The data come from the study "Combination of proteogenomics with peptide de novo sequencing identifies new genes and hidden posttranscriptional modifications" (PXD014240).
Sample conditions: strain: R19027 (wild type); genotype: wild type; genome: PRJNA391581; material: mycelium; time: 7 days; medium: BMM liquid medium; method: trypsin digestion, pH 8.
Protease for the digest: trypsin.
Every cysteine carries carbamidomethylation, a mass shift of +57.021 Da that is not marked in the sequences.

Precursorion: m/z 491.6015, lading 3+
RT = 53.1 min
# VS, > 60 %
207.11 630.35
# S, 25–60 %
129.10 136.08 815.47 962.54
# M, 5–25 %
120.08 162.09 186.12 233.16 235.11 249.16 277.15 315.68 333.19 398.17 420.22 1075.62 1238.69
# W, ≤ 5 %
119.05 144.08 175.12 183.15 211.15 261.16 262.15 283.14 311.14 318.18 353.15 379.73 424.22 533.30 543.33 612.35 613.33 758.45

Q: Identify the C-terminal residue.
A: Arginine, R.

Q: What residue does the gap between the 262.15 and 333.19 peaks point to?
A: Spacing 71.04 -> alanine (A), residue mass 71.04.

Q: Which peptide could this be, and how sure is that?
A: SFYLFGKPISASR
Probability: 0.99

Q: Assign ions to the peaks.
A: y1 +R at 175.12 | y2 +S at 262.15 | y3 +A at 333.19 | y4 +S at 420.22 | y5 +I at 533.30 | y6 +P at 630.35 | y6++ at 315.68 | y7 +K at 758.45 | y7++ at 379.73 | y8 +G at 815.47 | y9 +F at 962.54 | y10 +L at 1075.62 | y11 +Y at 1238.69 | b2 +SF at 235.11 | b3 +Y at 398.17 | y6-H2O at 612.35 | y6-NH3 at 613.33 | a2 at 207.11 | PI-CO internal at 183.15 | GK internal at 186.12 | PI internal at 211.15 | LF-CO internal at 233.16 | YL-CO internal at 249.16 | LF internal at 261.16 | YL internal at 277.15 | FY-CO internal at 283.14 | FY internal at 311.14 | LFG internal at 318.18 | FYL internal at 424.22 | imm(F) at 120.08 | imm(Y) at 136.08

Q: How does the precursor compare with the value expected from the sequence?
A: The calculated m/z comes out at 491.6014, for an error of +0.2 ppm.

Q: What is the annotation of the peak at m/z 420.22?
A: That's y4 at m/z 420.22, in other words the last 4 residues (SASR), charge 1+.

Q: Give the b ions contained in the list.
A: b2 and b3.